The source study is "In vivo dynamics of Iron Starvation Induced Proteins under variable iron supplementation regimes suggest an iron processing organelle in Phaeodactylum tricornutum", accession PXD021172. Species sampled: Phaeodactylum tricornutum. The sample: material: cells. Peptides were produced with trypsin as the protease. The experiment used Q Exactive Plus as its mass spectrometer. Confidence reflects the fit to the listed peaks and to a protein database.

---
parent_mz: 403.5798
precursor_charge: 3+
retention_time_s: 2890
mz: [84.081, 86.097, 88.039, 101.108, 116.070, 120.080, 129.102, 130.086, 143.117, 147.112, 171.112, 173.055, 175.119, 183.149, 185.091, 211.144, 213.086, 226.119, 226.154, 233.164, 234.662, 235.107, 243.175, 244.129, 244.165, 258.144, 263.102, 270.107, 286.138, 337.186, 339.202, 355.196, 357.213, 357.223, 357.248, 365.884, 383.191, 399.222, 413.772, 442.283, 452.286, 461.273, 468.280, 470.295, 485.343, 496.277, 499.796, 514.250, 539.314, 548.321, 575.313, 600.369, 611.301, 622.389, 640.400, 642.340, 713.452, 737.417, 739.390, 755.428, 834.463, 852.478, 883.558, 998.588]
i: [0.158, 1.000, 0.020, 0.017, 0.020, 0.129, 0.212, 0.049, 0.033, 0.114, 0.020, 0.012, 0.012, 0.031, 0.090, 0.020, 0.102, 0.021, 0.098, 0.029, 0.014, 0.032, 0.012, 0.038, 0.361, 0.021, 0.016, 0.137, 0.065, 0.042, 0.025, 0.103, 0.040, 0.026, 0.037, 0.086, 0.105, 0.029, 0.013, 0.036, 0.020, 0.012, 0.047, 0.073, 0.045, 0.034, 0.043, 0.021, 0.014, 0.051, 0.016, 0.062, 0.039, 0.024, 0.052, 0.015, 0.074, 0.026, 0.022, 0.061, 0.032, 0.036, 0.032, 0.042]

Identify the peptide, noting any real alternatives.
LPDGLLDKLPK
How sure: 0.99
Alternative assignments: none found

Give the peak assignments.
mz,ion
84.081,imm(K-NH3)
86.097,imm(L/I)
88.039,imm(D)
101.108,imm(K)
129.102,y1-H2O
130.086,y1-NH3
143.117,int. GL-CO
147.112,y1
171.112,int. GL
173.055,int. DG
183.149,a2
185.091,int. PD-CO
211.144,b2
213.086,int. PD
226.154,y2-H2O
234.662,y4-NH3++
243.175,y4++
244.129,int. DK
244.165,y2
270.107,int. PDG
286.138,int. DGL
355.196,a4
357.213,int. LDK
357.248,y3
365.884,y10+++
383.191,b4
399.222,int. DGLL
413.772,y7++
442.283,y8++
468.280,a5
470.295,int. LLDK
485.343,y4
496.277,b5
499.796,y9++
539.314,y10-H2O++
548.321,y10++
600.369,y5
611.301,int. PDGLLD
713.452,y6
834.463,b8-H2O
852.478,b8
883.558,y8
998.588,y9